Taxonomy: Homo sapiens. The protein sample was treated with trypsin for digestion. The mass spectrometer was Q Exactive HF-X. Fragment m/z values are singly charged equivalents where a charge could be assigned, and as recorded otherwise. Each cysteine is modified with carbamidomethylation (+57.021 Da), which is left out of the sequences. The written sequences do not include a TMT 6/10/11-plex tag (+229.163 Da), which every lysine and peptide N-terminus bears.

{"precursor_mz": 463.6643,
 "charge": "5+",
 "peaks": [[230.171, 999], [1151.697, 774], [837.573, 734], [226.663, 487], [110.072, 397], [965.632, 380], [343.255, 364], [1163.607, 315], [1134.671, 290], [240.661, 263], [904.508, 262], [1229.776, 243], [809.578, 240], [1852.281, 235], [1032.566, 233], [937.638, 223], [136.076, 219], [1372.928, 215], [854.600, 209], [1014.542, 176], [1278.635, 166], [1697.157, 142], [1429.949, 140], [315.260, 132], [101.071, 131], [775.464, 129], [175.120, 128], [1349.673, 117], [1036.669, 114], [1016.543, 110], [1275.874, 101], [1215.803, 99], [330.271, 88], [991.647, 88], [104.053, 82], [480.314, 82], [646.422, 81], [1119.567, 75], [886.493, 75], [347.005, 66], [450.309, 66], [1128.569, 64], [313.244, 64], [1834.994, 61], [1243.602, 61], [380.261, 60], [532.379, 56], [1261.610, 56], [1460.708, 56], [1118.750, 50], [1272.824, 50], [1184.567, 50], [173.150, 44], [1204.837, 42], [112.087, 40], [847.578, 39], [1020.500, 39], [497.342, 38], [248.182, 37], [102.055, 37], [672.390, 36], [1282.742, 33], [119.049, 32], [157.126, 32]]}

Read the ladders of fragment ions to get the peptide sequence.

Precursor (5+) at m/z 463.6643: neutral mass 2313.285 Da.

y series | from C-terminus | start H2O + H+ (19.018):
y1 175.120: +156.102 = R
y3 646.422: +471.302 = possibly K(+229.16) + N (order not shown)
y4 775.464: +129.042 = E
y5 904.508: +129.044 = E
y6 1032.566: +128.058 = Q
y7 1163.607: +131.041 = M
y8 1278.635: +115.028 = D
y9 1349.673: +71.038 = A
y11 1834.994: +485.321 = possibly K(+229.16) + Q (order not shown)
From the final y ion to the whole peptide (MH+): 479.30 = possibly H + L/I, after taking off the terminal +229.16 (order not shown)

Starting from a proton (1.007), the b series reads from the N-terminus:
b1 343.255: +342.248 = L/I with the terminal +229.16
b2 480.314: +137.059 = H
b3 837.573: +357.259 = K(+229.16)
b4 965.632: +128.059 = Q
b5 1036.669: +71.037 = A
b6 1151.697: +115.028 = D
b7 1282.742: +131.045 = M

From these steps alone: LHKQADMQEE(471.302 Da)R. L stands for leucine or isoleucine, which have the same mass.

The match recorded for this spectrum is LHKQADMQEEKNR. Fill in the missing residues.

471.302: K(+229.16)N, 471.301 by calculation
The peptide's calculated mass is 2313.283 Da.

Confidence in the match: 0.99
Matched peaks: 230.171 [whole tag]; 1151.697 [b6]; 837.573 [b3]; 110.072 [H immonium]; 965.632 [b4]; 343.255 [b1]; 1163.607 [y7]; 1134.671 [b6-NH3]; 240.661 [b2^2]; 904.508 [y5]; 809.578 [a3]; 1032.566 [y6]; 937.638 [a4]; 1278.635 [y8]; 315.260 [a1]; 101.071 [Q immonium]; 775.464 [y4]; 175.120 [y1]; 1349.673 [y9]; 1036.669 [b5]; 104.053 [M immonium]; 480.314 [b2]; 646.422 [y3]; 886.493 [y5-H2O]; 1834.994 [y11]; 1261.610 [y8-NH3]; 1460.708 [y10-NH3]; 112.087 [R-NH3 immonium]; 102.055 [E immonium]; 672.390 [KQAD internal]; 1282.742 [b7]